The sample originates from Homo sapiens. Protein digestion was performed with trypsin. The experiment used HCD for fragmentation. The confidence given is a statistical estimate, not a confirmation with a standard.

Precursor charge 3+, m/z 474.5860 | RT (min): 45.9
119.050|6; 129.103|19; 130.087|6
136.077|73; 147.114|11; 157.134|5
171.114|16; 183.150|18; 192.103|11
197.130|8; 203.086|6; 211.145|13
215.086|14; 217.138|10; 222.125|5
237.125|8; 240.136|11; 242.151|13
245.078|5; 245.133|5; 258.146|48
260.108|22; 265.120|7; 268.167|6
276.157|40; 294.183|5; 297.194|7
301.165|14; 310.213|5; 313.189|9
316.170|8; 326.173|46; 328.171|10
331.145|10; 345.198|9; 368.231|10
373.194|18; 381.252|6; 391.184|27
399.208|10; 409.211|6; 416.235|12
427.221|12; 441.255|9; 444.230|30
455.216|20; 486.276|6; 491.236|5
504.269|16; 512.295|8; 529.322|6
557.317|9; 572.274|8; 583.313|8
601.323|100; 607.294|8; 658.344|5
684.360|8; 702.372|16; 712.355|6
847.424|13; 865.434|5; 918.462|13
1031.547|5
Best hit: IGAMLAYTPLDEK
Estimated confidence: high, 99%
Other possibilities: none close
Mods: none
Chemical formula: C64H104N14O20S
Precursor mass error: +6.3 ppm
Bonds covered: 11 of 12
Stretches of unproven order: I1-G2
Explained peaks: y1-H2O+ 129.103, y1-NH3+ 130.087, immonium Y 136.077, y1+ 147.114, b2+ 171.114, internal PL-CO 183.150, internal AM 203.086, internal PL 211.145, internal ML-CO 217.138, internal YT-CO 237.125, b3+ 242.151, internal DE 245.078, internal ML 245.133, y2-H2O+ 258.146, internal GAM 260.108, internal YT 265.120, y2+ 276.157, y5++ 301.165, internal AML 316.170, internal PLD 326.173, a4+ 345.198, b4+ 373.194, y3+ 391.184, internal TPLD 427.221, internal PLDE 455.216, b5+ 486.276, y4+ 504.269, a6+ 529.322, b6+ 557.317, y5-H2O+ 583.313, y5+ 601.323, y6-H2O+ 684.360, y6+ 702.372, y7-H2O+ 847.424, y7+ 865.434, y8-H2O+ 918.462